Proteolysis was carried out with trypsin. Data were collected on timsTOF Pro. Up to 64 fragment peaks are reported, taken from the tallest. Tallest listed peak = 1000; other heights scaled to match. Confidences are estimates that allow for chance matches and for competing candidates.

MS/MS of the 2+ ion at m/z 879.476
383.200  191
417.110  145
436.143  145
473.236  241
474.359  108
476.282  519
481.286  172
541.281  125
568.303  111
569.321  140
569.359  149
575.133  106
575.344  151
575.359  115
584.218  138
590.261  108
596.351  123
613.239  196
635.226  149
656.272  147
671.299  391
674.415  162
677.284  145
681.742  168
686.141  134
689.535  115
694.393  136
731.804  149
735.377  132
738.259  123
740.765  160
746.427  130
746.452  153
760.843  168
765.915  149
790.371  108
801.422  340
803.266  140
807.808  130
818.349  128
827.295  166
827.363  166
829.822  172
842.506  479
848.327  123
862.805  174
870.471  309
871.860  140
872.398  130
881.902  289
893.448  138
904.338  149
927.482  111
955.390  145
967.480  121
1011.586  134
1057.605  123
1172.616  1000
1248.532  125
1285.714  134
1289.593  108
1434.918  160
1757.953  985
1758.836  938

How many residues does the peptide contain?
18 amino acid residues.

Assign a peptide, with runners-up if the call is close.
1. GVASGTIDQSPAVVTLSR (high, 99%)

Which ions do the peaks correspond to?
473.236 -> b6, 476.282 -> y4, 568.303 -> b7-H2O, 575.344 -> y5, 674.415 -> y6, 765.915 -> y15^2+, 801.422 -> y16^2+, 842.506 -> y8, 870.471 -> precursor-H2O^2+, 1057.605 -> y10, 1172.616 -> y11, 1285.714 -> y12

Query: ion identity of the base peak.
The peak at m/z 1172.616 comes from y11, that is, the last 11 residues (DQSPAVVTLSR), charge 1+.

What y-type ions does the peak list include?
y4, y5, y6, y8, y10, y11, y12, y15 and y16.

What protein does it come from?
Meteorin-like protein (A0A8C9WYS1, Sander lucioperca), residues 189 to 206; it is shared, with other genes numbering 1.

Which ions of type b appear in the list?
b6.